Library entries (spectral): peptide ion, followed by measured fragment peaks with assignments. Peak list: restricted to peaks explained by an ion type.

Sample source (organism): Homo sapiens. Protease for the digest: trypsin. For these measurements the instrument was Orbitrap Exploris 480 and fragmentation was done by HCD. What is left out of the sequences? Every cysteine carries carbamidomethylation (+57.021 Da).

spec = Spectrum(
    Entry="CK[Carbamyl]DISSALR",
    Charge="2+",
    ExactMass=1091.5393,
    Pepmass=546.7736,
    peaks=[
    (112.087,4,"immonium R-NH3"),
    (133.043,18,"a1"),
    (157.133,2,"int. AL-CO"),
    (158.092,4,"y1-NH3"),
    (159.076,3,"int. SA"),
    (173.128,2,"int. IS-CO"),
    (175.119,28,"y1"),
    (185.129,3,"int. AL"),
    (201.122,3,"int. IS"),
    (271.176,4,"y2-NH3"),
    (288.204,4,"y2"),
    (315.109,9,"b2-NH3"),
    (332.139,7,"b2"),
    (359.242,3,"y3"),
    (430.138,25,"b3-NH3"),
    (446.271,12,"y4"),
    (447.168,7,"b3"),
    (516.273,6,"y5-NH3"),
    (533.302,54,"y5"),
    (537.775,7,"p-H2O++"),
    (538.263,22,"p-NH3++"),
    (543.220,2,"b4-NH3"),
    (560.254,2,"b4"),
    (646.386,29,"y6"),
    (761.413,100,"y7"),
    (915.494,8,"y8-NH3"),
    (932.533,2,"y8")
]
)
Reliability: 85%

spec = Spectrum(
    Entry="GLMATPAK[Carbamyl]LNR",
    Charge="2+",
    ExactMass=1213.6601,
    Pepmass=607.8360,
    peaks=[
    (143.118,15,"a2"),
    (171.113,13,"b2"),
    (173.092,4,"int. AT"),
    (175.090,3,"int. MA-CO"),
    (175.119,3,"y1"),
    (203.084,6,"int. MA"),
    (284.142,1,"b3-H2O"),
    (286.123,2,"int. MAT-H2O"),
    (289.160,3,"y2"),
    (302.153,20,"b3"),
    (304.133,6,"int. MAT"),
    (345.196,4,"a4"),
    (362.708,3,"y6-NH3++"),
    (371.221,14,"y6++"),
    (373.189,8,"b4"),
    (402.245,4,"y3"),
    (412.740,7,"y7-H2O++"),
    (421.744,7,"y7++"),
    (446.243,6,"a5"),
    (448.257,4,"y8-H2O++"),
    (456.227,3,"b5-H2O"),
    (474.236,7,"b5"),
    (513.777,3,"y9-H2O++"),
    (573.343,2,"y4"),
    (598.834,4,"p-H2O++"),
    (724.408,12,"y6-NH3"),
    (741.434,100,"y6"),
    (824.471,1,"y7-H2O"),
    (825.454,4,"y7-NH3"),
    (842.482,30,"y7"),
    (895.510,6,"y8-H2O"),
    (896.498,6,"y8-NH3"),
    (913.518,26,"y8"),
    (1026.544,2,"y9-H2O"),
    (1044.555,8,"y9")
]
)
Reliability: 90%

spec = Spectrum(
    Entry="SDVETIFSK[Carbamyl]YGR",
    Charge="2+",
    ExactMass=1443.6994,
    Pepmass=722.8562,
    peaks=[
    (120.081,29,"immonium F"),
    (136.075,17,"immonium Y"),
    (175.118,8,"y1"),
    (203.065,15,"b2"),
    (232.140,11,"y2"),
    (302.134,28,"b3"),
    (395.202,15,"y3"),
    (431.176,16,"b4"),
    (514.213,32,"b5-H2O"),
    (532.226,18,"b5"),
    (566.305,11,"y4"),
    (627.298,16,"b6-H2O"),
    (636.308,7,"y5-NH3"),
    (653.335,39,"y5"),
    (713.846,6,"p-H2O++"),
    (783.373,24,"y6-NH3"),
    (800.402,100,"y6"),
    (913.479,32,"y7"),
    (1014.534,49,"y8"),
    (1126.545,11,"y9-NH3"),
    (1143.572,30,"y9")
]
)
Reliability: 90%